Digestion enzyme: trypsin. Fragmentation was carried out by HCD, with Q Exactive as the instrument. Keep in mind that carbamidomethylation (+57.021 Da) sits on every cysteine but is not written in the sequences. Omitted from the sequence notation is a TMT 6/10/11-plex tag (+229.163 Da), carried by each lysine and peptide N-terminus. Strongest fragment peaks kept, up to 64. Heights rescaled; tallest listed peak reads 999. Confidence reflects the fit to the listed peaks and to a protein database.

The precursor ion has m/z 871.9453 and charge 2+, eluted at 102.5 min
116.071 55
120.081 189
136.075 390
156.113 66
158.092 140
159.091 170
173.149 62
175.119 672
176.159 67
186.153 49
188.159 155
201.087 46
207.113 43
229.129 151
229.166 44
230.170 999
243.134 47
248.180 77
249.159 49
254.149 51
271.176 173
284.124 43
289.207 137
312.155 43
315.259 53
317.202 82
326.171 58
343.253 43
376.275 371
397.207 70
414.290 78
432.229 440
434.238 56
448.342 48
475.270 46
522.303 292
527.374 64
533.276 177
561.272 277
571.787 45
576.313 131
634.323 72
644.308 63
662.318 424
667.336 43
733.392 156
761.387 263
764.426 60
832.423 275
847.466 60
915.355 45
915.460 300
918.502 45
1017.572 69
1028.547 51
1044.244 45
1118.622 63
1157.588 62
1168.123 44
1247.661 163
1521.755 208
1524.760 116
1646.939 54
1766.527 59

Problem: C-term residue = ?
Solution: R, arginine.

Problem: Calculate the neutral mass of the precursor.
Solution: 1741.876 Da [(m/z − 1.00728) × 2].

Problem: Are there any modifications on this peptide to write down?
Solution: Yes, the peptide is modified: oxidation on M7.

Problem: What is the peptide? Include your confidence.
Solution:
1. SDETVAM[+15.9949]IEAYLR (confidence 0.99)

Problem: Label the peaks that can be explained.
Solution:
175.119	y_1
522.303	y_4
764.426	y_6
317.202	b_1
432.229	b_2
561.272	b_3
662.318	b_4
761.387	b_5
832.423	b_6
158.092	y_1-NH3
271.176	y_2-NH3
434.238	y_3-NH3
634.323	y_5-NH3
847.466	y_7-CH4SO
918.502	y_8-CH4SO
1017.572	y_9-CH4SO
1118.622	y_10-CH4SO
1247.661	y_11-CH4SO
644.308	b_4-H2O
915.460	b_7-CH4SO
1028.547	b_8-CH4SO
1157.588	b_9-CH4SO
289.207	a_1
533.276	a_3
733.392	a_5
201.087	internal EA
243.134	internal IE
136.075	immonium Y
230.170	cleaved tag

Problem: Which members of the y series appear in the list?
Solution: y1, y4 and y6.

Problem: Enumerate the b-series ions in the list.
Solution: b1, b2, b3, b4, b5 and b6.